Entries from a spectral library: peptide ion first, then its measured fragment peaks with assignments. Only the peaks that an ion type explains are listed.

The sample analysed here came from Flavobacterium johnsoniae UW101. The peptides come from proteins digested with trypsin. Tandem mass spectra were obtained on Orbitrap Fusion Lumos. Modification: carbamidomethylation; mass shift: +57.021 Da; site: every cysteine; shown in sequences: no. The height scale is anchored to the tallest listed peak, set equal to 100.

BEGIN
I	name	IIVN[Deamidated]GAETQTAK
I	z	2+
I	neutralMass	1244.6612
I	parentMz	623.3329
ProductMz  Relative annotation
  129.101        35    y1-H2O
  130.085         7    y1-NH3
  147.112        11        y1
  199.179       100        a2
  200.138         3    y2-H2O
  227.174        56        b2
  319.196         6        y3
  373.134         6 int(N[Deamidated]GAE)
  447.256         7        y4
  510.253         7     y10²⁺
  548.301        15        y5
  677.344        11        y6
  748.378         6        y7
  805.403        26        y8
  902.411         6    y9-H2O
  920.430        78        y9
 1001.485         9   y10-H2O
 1019.497        61       y10
 1132.582         7       y11
END
ID confidence: confident

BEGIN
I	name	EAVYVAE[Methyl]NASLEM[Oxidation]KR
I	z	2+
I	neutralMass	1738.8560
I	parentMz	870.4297
ProductMz  Relative annotation
  173.091        15        a2
  175.118        16        y1
  183.075        17    b2-H2O
  201.086        63        b2
  282.143        11    b3-H2O
  300.154        60        b3
  303.212         3        y2
  314.169         3 int(VAE[Methyl])
  329.144         4 int(AE[Methyl]N)
  334.175        11  int(AVY)
  362.205         4  int(VYV)
  386.249         7  y3-CH4SO
  417.209         4  y7-NH3²⁺
  433.243         5 int(AVYV)
  435.222         8        a4
  445.206        10    b4-H2O
  450.248         4        y3
  463.216        19        b4
  515.290         5  y4-CH4SO
  544.278         3    b5-H2O
  562.283         4        b5
  579.291         3        y4
  628.373         4  y5-CH4SO
  715.406        16  y6-CH4SO
  779.404        13        y6
  786.446        14  y7-CH4SO
  850.444         9        y7
  900.484        31  y8-CH4SO
  964.482        17        y8
 1043.541        43  y9-CH4SO
 1107.538        21        y9
 1114.578       100 y10-CH4SO
 1161.549         5   y10-NH3
 1178.576        37       y10
 1213.646        42 y11-CH4SO
 1277.641        15       y11
 1376.705        22 y12-CH4SO
 1440.709         9       y12
END
ID confidence: fairly confident